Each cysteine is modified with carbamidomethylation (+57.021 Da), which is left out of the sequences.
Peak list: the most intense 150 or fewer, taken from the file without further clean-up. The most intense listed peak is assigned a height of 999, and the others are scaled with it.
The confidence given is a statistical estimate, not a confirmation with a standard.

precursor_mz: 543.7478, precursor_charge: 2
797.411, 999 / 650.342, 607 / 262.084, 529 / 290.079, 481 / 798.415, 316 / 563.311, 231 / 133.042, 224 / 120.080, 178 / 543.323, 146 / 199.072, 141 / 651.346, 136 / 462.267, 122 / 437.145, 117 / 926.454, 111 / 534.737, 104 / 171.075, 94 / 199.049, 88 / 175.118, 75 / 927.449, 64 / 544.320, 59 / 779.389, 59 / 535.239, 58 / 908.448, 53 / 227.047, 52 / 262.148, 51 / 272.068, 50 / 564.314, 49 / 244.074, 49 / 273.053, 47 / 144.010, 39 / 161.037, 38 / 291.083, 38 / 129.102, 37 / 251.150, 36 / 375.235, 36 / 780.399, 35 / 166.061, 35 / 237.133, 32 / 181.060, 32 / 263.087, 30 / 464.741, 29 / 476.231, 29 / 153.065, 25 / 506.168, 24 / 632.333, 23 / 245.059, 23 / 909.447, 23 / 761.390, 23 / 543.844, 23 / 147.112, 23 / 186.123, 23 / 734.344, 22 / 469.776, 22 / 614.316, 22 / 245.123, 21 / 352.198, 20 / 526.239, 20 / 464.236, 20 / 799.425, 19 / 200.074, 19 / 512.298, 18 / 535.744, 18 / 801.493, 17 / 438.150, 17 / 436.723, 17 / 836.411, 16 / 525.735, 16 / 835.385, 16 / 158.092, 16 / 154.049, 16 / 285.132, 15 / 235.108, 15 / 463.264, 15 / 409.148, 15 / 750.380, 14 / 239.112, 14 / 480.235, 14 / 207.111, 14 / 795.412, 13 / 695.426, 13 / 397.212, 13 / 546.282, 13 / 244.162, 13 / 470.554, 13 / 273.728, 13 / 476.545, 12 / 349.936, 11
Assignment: CEFSTSLSR
Match confidence: very strong
Chemical formula: C44H71N13O17S; Precursor error: -0.1 ppm; Bond coverage: 8 of 8; Species: Caenorhabditis elegans; Neutral mass: 1085.481 Da
Fragment ions: [(120.080, "F immonium"), (133.042, "a1"), (158.092, "y1-NH3"), (175.118, "y1"), (207.111, "internal FS-CO"), (235.108, "internal FS"), (245.123, "y2-NH3"), (262.084, "a2"), (262.148, "y2"), (263.087, "a2 M+1"), (272.068, "b2-H2O"), (290.079, "b2"), (291.083, "b2 M+1"), (375.235, "y3"), (409.148, "a3"), (437.145, "b3"), (438.150, "b3 M+1"), (462.267, "y4"), (506.168, "b4-H2O"), (534.737, "prec-H2O++"), (535.239, "prec-H2O++ M+1"), (535.744, "prec-H2O++ M+2"), (546.282, "y5-NH3"), (563.311, "y5"), (564.314, "y5 M+1"), (632.333, "y6-H2O"), (650.342, "y6"), (651.346, "y6 M+1"), (797.411, "y7"), (798.415, "y7 M+1"), (799.425, "y7 M+2"), (908.448, "y8-H2O"), (909.447, "y8-H2O M+1"), (926.454, "y8")]

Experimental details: Sample: Caenorhabditis elegans. Experimental condition: material: embryos; treatment: heat stress (26 °C); extract: GFP-Trap immunoprecipitation. The proteins underwent trypsin digestion. The mass spectrometer used was Orbitrap Exploris 480, with HCD as the fragmentation method.